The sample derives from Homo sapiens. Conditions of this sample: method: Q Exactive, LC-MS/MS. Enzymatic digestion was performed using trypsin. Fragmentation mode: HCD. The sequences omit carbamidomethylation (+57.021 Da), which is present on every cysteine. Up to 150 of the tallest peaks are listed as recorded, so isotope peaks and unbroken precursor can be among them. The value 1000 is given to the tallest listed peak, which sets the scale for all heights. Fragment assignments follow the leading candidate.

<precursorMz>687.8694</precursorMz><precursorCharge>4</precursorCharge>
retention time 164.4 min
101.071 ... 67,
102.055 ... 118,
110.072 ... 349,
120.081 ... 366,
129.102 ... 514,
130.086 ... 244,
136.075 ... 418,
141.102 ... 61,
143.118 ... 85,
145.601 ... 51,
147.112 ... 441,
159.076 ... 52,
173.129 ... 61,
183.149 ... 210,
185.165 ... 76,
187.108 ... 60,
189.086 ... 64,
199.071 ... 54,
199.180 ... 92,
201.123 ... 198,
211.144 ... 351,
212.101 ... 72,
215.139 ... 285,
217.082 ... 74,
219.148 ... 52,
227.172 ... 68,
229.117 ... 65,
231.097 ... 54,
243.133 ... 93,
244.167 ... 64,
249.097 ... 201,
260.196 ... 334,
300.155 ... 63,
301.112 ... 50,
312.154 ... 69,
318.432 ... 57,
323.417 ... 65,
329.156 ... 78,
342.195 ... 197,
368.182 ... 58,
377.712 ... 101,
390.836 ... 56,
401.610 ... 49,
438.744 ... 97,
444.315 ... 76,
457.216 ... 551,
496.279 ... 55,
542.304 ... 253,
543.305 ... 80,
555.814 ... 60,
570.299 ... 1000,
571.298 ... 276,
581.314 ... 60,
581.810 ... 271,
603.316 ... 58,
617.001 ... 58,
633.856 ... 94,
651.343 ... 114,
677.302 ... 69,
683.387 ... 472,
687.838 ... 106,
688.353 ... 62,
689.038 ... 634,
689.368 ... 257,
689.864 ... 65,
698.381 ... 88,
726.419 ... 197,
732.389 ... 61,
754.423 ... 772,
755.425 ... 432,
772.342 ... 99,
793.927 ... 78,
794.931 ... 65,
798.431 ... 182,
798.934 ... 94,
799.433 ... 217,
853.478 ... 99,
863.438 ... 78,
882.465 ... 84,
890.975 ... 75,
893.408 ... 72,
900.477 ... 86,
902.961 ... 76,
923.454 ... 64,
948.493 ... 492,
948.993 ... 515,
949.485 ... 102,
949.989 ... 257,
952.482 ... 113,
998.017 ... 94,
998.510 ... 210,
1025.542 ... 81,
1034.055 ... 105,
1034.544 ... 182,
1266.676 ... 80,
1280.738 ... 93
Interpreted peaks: {"570.299": "b5", "754.423": "b7", "457.216": "b4", "948.993": "y18++ isotope", "129.102": "y1-H2O", "948.493": "y18++", "683.387": "b6", "147.112": "y1", "755.425": "b7 isotope", "110.072": "imm(H)", "260.196": "y2", "215.139": "internal LE-CO", "571.298": "b5 isotope", "542.304": "a5", "130.086": "y1-NH3", "998.510": "y19++ isotope", "201.123": "internal SL", "342.195": "b6++", "798.431": "y15++", "102.055": "imm(E)", "377.712": "b7++", "853.478": "b8", "798.934": "y15++ isotope", "633.856": "y12++", "998.017": "y19++", "243.133": "internal LE", "698.381": "y13++", "882.465": "y17-NH3++", "1025.542": "b10", "543.305": "a5 isotope", "329.156": "b3", "444.315": "y4", "890.975": "y17++", "101.071": "imm(Q)", "300.155": "internal LEG", "173.129": "internal SL-CO", "555.814": "y10++", "496.279": "y9-H2O++", "301.112": "internal GDQ"}
Proposed sequence: RGDQIIAVN(+0.98)GQSLEGVTHEEAVAILK
Probability: 99%
PTMs: deamidation on N9 | Theoretical neutral mass: 2747.4454 Da | Precursor error: +1.1 ppm | Matched intensity: 58% | Bonds covered: 15 of 25 | Species: Homo sapiens | Residues the ladder does not order: R1-D3, S12-L13, G15-V16, T17-V22, A23-I24